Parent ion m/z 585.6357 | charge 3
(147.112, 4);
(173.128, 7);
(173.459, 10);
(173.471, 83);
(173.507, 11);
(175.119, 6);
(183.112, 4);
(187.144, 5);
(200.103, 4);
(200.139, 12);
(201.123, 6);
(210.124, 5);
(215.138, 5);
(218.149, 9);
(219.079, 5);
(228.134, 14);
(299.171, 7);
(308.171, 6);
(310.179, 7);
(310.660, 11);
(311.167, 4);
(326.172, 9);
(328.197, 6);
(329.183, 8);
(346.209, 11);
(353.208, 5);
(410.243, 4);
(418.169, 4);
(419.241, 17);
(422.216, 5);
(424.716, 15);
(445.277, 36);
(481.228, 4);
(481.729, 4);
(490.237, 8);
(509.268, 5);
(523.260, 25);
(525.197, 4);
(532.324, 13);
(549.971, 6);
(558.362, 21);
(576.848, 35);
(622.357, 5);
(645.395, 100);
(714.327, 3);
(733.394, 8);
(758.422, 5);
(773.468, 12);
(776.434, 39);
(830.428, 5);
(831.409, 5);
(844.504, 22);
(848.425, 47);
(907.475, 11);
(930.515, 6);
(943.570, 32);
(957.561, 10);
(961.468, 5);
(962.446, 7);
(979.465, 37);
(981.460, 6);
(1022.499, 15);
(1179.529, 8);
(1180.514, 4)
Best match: GIHNTPLDMMSIVQAK
Confidence: confident, 99%
Mods: none | Chemical formula: C75H127N21O23S2 | Calculated mass: 1753.8855 Da | Cleavages seen: 13 of 15
Ion assignments:
147.112  y1
218.149  y2
346.209  y3
445.277  y4
558.362  y5
645.395  y6
776.434  y7
907.475  y8
1022.499  y9
308.171  b3
422.216  b4
523.260  b5
310.660  b6++
733.394  b7
848.425  b8
424.716  b8++
979.465  b9
490.237  b9++
200.139  y2-H2O
201.123  y2-NH3
328.197  y3-H2O
329.183  y3-NH3
758.422  y7-H2O
962.446  b9-NH3
481.228  b9-H2O++
481.729  b9-NH3++
1179.529  b11-H2O
1180.514  b11-NH3
200.103  internal-QA
219.079  internal-MS
228.134  internal-VQ
299.171  internal-VQA
326.172  internal-PLD

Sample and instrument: The biological material was derived from Sus scrofa. Recorded for this sample: material: vocal fold; treatment: decellularized. Enzyme used for proteolysis: trypsin. The peptides were measured on Orbitrap Fusion.